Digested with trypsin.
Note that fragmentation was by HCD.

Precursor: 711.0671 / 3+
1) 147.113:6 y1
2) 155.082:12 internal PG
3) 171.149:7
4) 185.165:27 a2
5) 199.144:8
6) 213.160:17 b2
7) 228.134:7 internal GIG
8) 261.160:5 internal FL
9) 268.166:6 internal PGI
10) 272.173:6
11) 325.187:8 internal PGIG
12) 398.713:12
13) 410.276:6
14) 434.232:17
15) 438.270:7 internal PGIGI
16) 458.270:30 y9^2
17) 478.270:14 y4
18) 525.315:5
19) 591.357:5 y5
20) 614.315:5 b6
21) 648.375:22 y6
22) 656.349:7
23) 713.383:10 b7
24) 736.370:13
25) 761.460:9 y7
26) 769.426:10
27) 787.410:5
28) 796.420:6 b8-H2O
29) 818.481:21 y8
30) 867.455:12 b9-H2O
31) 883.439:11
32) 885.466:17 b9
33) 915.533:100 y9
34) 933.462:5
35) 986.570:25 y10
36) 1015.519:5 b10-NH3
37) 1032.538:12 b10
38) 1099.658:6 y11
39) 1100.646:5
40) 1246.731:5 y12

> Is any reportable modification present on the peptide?
Negative.

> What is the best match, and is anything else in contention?
* LVEASNVTAFLAPGIGISMIK | 99%